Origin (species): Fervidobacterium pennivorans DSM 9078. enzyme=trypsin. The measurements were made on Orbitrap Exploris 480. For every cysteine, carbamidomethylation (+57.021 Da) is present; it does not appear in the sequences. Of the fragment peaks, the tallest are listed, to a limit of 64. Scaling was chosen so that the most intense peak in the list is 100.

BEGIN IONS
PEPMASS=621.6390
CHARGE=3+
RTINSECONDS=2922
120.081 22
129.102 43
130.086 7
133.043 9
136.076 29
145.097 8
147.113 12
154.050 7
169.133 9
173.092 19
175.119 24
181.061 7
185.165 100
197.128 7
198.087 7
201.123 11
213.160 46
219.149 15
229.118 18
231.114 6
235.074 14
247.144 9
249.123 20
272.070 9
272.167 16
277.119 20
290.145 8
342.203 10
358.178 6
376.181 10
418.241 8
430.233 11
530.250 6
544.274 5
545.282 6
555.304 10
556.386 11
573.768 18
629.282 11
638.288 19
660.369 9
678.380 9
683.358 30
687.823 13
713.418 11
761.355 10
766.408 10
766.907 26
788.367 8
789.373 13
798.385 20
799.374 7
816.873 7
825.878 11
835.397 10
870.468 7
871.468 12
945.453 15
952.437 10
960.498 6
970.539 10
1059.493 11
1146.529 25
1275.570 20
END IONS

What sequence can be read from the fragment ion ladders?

Precursor: m/z 621.6390; charge: 3+; neutral mass: 1861.895 Da.

Reading the y ions from the C-terminus, with water plus a proton (19.018) as the start:
y1 175.119: +156.101 = R
y2 290.145: +115.026 = D
y3 418.241: +128.096 = K
y4 555.304: +137.063 = H
y? 683.358: +128.054 = a gap that may be Q, or A + G (this step gives no order)
y? 798.385: +115.027 = D
y? 945.453: +147.068 = F
y? 1059.493: +114.040 = N
y? 1146.529: +87.036 = S
y? 1275.570: +129.041 = E
Intact peptide (MH+) less the final y ion: 587.33 = an unassigned stretch

b ladder from the N-terminus, baseline proton = 1.007:
b2 213.160: +212.153 = a gap that may be L/I + V (this step gives no order)
b3 342.203: +129.043 = E

From b 342.203, y 1275.570 and the neutral mass: 246.14 = a gap that may be F + V (this step gives no order)

Result: [212.153 Da]E[246.14 Da]ESNFD[128.054 Da]HKDR, incomplete where a mass is shown.

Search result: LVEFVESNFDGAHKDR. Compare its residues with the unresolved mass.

Gap 212.153 -> LV (212.152)
Gap 246.14 -> FV (246.137)
Gap 128.054 -> GA (128.059)
Peptide mass: 1861.896 Da (calculated).

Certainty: 0.99
Explained peaks:
immonium F: 120.081
y1: 175.119
a2: 185.165
internal VE-CO: 201.123
b2: 213.160
internal FV-CO: 219.149
internal VE: 229.118
internal FV: 247.144
internal EF-CO: 249.123
internal EF: 277.119
y2: 290.145
b3: 342.203
y3: 418.241
y9^2+: 530.250
y4: 555.304
y10^2+: 573.768
y11-H2O^2+: 629.282
y11^2+: 638.288
y6: 683.358
y12^2+: 687.823
y13^2+: 761.355
y7: 798.385
y14-H2O^2+: 816.873
y14^2+: 825.878
y8: 945.453
y9: 1059.493
y10: 1146.529
y11: 1275.570